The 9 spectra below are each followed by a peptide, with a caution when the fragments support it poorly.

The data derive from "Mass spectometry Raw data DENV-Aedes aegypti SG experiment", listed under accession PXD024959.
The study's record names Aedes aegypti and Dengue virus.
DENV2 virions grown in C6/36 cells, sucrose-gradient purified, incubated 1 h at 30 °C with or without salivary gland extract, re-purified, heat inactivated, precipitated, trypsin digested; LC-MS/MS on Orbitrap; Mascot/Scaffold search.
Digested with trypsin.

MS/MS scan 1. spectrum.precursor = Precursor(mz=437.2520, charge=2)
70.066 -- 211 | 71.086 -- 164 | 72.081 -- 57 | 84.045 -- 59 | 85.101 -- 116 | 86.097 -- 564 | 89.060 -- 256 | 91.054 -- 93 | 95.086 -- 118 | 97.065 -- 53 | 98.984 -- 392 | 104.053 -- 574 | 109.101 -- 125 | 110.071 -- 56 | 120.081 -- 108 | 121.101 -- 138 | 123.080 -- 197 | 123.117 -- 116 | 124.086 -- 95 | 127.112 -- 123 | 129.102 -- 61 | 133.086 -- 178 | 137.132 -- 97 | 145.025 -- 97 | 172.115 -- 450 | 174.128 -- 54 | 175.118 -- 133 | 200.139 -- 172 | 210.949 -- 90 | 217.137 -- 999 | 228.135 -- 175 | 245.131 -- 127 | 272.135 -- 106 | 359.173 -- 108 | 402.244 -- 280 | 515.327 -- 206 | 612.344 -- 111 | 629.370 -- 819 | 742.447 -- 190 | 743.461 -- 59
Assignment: MLNILNR 0.50; MLNIINR 0.50
The I/L forms fit the peaks equally well.
Peak annotations (first sequence):
mz,ion
86.10,imm. L/I
104.05,imm. M
175.12,y(1)
200.14,int. LN-CO
217.14,a(2)
228.14,int. LN
245.13,b(2)
272.14,y(2)-NH3
359.17,b(3)
402.24,y(3)
515.33,y(4)
612.34,y(5)-NH3
629.37,y(5)
742.45,y(6)

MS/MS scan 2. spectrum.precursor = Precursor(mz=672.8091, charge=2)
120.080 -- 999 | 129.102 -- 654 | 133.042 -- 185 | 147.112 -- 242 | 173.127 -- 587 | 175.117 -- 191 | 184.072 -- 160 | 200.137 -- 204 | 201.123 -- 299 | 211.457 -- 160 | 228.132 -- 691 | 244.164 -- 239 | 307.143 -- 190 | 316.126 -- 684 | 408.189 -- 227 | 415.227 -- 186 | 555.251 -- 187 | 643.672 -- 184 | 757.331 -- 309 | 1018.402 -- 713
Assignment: GGIVTC[Carbamidomethyl]AMFTC[Carbamidomethyl]K 0.99
Peak annotations:
mz,ion
120.08,imm. F
129.10,y(1)-H2O
133.04,imm. C(cam)
147.11,y(1)
173.13,int. VT-CO
200.14,a(3)
201.12,int. VT
228.13,b(3)
307.14,y(2)
408.19,y(3)
555.25,y(4)
757.33,y(6)
1018.40,y(8)

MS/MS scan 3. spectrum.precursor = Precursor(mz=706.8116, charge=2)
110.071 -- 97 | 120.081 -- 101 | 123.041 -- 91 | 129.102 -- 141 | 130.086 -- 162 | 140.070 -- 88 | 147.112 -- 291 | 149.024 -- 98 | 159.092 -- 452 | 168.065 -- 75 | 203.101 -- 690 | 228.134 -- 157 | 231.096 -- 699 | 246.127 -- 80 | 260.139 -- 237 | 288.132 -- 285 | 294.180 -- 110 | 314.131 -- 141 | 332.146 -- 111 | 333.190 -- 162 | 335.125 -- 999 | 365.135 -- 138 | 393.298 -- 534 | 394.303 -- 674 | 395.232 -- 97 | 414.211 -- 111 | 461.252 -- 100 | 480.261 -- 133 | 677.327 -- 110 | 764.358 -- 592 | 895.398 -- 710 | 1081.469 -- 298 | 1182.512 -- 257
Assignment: TETWMSSEGAWK 0.99
Peak annotations:
mz,ion
129.10,y(1)-H2O
130.09,y(1)-NH3
147.11,y(1)
159.09,imm. W
203.10,a(2)
231.10,b(2)
260.14,int. TW-CO
288.13,int. TW
314.13,b(3)-H2O
332.15,b(3)
333.19,y(2)
461.25,y(4)
677.33,y(6)
764.36,y(7)
895.40,y(8)
1081.47,y(9)
1182.51,y(10)

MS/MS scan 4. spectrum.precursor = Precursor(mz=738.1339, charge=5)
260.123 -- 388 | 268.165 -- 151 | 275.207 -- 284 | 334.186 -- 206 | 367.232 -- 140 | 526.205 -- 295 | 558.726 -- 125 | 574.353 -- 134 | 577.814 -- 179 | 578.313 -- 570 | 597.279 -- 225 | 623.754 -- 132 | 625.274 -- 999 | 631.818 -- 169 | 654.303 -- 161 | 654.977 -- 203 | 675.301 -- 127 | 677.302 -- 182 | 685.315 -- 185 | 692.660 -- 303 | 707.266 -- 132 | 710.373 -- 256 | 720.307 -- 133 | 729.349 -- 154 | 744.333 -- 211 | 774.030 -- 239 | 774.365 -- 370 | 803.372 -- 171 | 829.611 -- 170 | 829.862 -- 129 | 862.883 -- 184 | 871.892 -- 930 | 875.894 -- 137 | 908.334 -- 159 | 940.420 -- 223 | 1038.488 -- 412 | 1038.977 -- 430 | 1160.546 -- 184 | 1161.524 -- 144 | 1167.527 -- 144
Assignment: TSALSDKSC[Carbamidomethyl]ESNSPFPVHPGTPEC[Carbamidomethyl]C[Carbamidomethyl]THEGLEKK 0.90
Peak annotations:
mz,ion
260.12,b(3)
275.21,y(2)
334.19,int. PVH
574.35,y(5)
692.66,y(18)³⁺
744.33,y(12)²⁺
774.03,y(20)³⁺
774.37,y(20)³⁺+i
862.88,y(15)-H2O²⁺
871.89,y(15)²⁺
940.42,y(16)²⁺
1038.49,y(18)²⁺
1160.55,y(20)²⁺

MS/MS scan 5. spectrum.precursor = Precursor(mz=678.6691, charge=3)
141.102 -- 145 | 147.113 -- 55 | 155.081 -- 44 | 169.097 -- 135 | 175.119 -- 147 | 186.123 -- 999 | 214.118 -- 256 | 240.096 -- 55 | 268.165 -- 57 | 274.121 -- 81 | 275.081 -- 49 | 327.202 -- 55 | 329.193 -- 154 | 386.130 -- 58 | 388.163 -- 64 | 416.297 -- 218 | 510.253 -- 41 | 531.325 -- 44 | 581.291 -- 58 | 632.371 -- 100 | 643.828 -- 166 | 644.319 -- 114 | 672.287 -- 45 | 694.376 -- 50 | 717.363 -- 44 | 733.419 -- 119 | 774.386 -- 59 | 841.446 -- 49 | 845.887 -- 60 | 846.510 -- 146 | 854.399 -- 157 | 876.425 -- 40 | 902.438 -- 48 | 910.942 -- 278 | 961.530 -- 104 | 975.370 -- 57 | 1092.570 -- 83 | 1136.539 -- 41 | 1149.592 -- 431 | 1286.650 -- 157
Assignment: NVLC[Carbamidomethyl]NFHGMDLTTDKLR 0.99
Peak annotations:
mz,ion
175.12,y(1)
186.12,a(2)
214.12,b(2)
274.12,int. LC[Carbamidomethyl]
275.08,int. C[Carbamidomethyl]N
327.20,b(3)
388.16,int. LC[Carbamidomethyl]N
416.30,y(3)
531.33,y(4)
632.37,y(5)
643.83,y(11)²⁺
717.36,y(12)²⁺
733.42,y(6)
774.39,y(13)²⁺
845.89,y(14)-NH3²⁺
846.51,y(7)
854.40,y(14)²⁺
910.94,y(15)²⁺
961.53,y(8)
1092.57,y(9)
1149.59,y(10)
1286.65,y(11)

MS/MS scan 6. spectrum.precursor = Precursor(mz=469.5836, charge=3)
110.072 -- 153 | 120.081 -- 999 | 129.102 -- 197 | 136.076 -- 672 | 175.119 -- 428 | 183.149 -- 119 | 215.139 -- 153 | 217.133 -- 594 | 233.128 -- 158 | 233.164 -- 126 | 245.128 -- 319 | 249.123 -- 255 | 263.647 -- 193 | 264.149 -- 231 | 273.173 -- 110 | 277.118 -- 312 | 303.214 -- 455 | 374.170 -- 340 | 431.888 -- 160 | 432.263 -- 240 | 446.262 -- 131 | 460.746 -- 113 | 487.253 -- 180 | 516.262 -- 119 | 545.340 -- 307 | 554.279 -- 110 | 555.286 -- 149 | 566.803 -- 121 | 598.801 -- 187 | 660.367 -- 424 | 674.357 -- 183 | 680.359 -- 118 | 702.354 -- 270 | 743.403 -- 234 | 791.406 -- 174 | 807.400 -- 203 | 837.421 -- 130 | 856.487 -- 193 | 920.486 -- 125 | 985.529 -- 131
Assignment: IPFEIM[Oxidation]DLEKR 0.99
Peak annotations:
mz,ion
120.08,imm. F
175.12,y(1)
183.15,a(2)
217.13,int. PF-CO
245.13,int. PF
249.12,int. FE-CO
273.17,y(4)²⁺
277.12,int. FE
303.21,y(2)
374.17,int. PFE
431.89,y(10)³⁺
460.75,y(7)²⁺
487.25,b(4)
516.26,y(8)-H2O²⁺
545.34,y(4)
566.80,y(9)-CH4SO²⁺
598.80,y(9)²⁺
660.37,y(5)
743.40,y(6)-CH4SO
807.40,y(6)
856.49,y(7)-CH4SO
920.49,y(7)
985.53,y(8)-CH4SO

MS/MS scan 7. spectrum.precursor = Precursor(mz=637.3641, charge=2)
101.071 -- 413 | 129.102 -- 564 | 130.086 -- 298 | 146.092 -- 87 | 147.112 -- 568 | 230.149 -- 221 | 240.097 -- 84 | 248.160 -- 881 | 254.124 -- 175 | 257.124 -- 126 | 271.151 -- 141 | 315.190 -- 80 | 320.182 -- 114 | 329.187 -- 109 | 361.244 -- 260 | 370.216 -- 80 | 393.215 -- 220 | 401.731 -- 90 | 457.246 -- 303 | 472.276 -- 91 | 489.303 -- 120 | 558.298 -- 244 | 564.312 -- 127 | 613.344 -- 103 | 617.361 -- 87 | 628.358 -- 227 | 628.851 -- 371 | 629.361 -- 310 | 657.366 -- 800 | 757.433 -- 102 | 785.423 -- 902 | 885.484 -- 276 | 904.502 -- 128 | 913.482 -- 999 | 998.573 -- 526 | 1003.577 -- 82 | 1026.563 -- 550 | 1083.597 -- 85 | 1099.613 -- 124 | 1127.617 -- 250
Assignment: NRVSTVQQLTK 0.99
Peak annotations:
mz,ion
101.07,imm. Q
129.10,y(1)-H2O
130.09,y(1)-NH3
147.11,y(1)
230.15,y(2)-H2O
248.16,y(2)
254.12,b(2)-NH3
257.12,int. QQ
271.15,b(2)
320.18,b(6)-H2O²⁺
329.19,b(6)²⁺
361.24,y(3)
370.22,b(3)
393.22,b(7)²⁺
457.25,b(4)
472.28,y(4)-NH3
489.30,y(4)
558.30,b(5)
564.31,b(10)²⁺
617.36,y(5)
628.36,prec-H2O²⁺
628.85,prec-NH3²⁺
657.37,b(6)
757.43,a(7)
785.42,b(7)
885.48,a(8)
904.50,y(8)
913.48,b(8)
998.57,a(9)
1003.58,y(9)
1026.56,b(9)
1099.61,a(10)
1127.62,b(10)

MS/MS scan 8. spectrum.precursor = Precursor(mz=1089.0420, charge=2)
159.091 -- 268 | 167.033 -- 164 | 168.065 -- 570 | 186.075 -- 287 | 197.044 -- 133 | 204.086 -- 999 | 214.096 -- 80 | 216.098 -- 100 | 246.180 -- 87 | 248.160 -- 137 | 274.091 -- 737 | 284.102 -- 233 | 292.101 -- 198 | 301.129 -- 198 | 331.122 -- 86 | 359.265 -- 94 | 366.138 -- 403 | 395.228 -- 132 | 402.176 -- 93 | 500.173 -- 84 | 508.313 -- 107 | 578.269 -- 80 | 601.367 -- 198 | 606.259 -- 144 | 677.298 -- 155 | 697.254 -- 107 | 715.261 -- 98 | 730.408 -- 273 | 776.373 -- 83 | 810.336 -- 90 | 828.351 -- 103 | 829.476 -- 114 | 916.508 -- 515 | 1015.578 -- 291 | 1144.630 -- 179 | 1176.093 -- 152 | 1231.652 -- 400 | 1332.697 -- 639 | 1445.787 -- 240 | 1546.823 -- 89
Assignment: WNTDNTLTSEVSVENQLVK 0.99
Peak annotations:
mz,ion
159.09,imm. W
216.10,int. NT
246.18,y(2)
284.10,b(2)-NH3
301.13,b(2)
331.12,int. NTD
359.27,y(3)
402.18,b(3)
500.17,b(4)-NH3
601.37,y(5)
715.26,b(6)-NH3
730.41,y(6)
828.35,b(7)-NH3
829.48,y(7)
916.51,y(8)
1015.58,y(9)
1231.65,y(11)
1332.70,y(12)
1445.79,y(13)
1546.82,y(14)

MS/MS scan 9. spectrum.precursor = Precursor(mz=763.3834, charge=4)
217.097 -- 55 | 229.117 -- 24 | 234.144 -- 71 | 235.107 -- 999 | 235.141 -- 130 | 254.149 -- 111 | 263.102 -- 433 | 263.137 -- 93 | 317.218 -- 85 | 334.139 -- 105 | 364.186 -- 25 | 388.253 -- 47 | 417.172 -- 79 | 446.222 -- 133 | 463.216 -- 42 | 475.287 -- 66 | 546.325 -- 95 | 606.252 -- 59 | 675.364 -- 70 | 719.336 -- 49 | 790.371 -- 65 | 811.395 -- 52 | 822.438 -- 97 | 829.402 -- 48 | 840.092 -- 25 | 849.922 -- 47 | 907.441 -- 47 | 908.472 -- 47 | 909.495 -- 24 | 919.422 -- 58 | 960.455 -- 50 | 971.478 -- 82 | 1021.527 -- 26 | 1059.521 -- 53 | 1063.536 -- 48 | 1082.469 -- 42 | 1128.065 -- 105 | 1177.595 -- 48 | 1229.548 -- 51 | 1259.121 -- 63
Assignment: DFATVYVEAIKDSGRDYVAQFEASALGK 0.99
Peak annotations:
mz,ion
229.12,int. VE
235.11,a(2)
235.14,int. VY-CO
263.10,b(2)
263.14,int. VY
317.22,y(3)
334.14,b(3)
364.19,int. TVY
388.25,y(4)
417.17,b(4)-H2O
463.22,int. YVEA
475.29,y(5)
546.33,y(6)
675.36,y(7)
822.44,y(8)
849.92,y(16)²⁺
907.44,y(17)²⁺
971.48,y(18)²⁺
1021.53,y(10)
1063.54,y(20)²⁺
1128.07,y(21)²⁺
1177.60,y(22)²⁺
1259.12,y(23)²⁺